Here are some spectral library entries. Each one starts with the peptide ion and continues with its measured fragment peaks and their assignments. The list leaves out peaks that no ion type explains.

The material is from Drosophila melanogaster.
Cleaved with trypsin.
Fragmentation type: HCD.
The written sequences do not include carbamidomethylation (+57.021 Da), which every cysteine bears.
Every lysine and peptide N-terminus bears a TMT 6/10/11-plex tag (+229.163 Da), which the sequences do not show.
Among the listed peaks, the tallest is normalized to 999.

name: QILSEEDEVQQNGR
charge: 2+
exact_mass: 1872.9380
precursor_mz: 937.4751
data:
  112.087: 76  # immonium R-NH3
  157.109: 21  # y1-H2O
  158.093: 123  # y1-NH3
  175.119: 180  # y1
  215.114: 50  # y2-NH3
  217.082: 41  # SE internal
  228.134: 25  # VQ internal
  230.170: 600  # tag ion
  232.141: 96  # y2
  243.109: 24  # QN internal
  245.077: 50  # ED internal
  257.125: 44  # QQ internal
  329.157: 90  # y3-NH3
  330.234: 357  # a1
  346.125: 21  # SEE internal
  346.184: 66  # y3
  356.109: 29  # EED-H2O internal
  358.229: 999  # b1
  374.120: 33  # EED internal
  443.319: 179  # a2
  457.216: 48  # y4-NH3
  461.151: 46  # SEED internal
  471.314: 483  # b2
  474.243: 76  # y4
  556.403: 49  # a3
  584.398: 310  # b3
  585.275: 54  # y5-NH3
  602.302: 87  # y5
  643.434: 22  # a4
  653.421: 25  # b4-H2O
  671.430: 165  # b4
  701.370: 216  # y6
  772.479: 45  # a5
  782.464: 30  # b5-H2O
  800.473: 154  # b5
  812.402: 47  # y7-H2O
  813.387: 37  # y7-NH3
  830.413: 599  # y7
  928.412: 29  # y8-NH3
  928.474: 57  # p-H2O^2+
  928.965: 137  # p-NH3^2+
  929.520: 99  # b6
  945.440: 153  # y8
  1026.532: 23  # b7-H2O
  1044.543: 351  # b7
  1056.476: 20  # y9-H2O
  1074.482: 143  # y9
  1145.591: 66  # a8
  1155.575: 24  # b8-H2O
  1173.586: 354  # b8
  1185.517: 31  # y10-H2O
  1203.526: 103  # y10
  1244.662: 34  # a9
  1272.545: 31  # y11-H2O
  1272.655: 114  # b9
  1273.531: 29  # y11-NH3
  1290.558: 404  # y11
  1385.633: 31  # y12-H2O
  1386.619: 27  # y12-NH3
  1400.714: 67  # b10
  1403.641: 425  # y12
  1499.707: 21  # y13-NH3
  1516.726: 333  # y13
Assignment confidence: high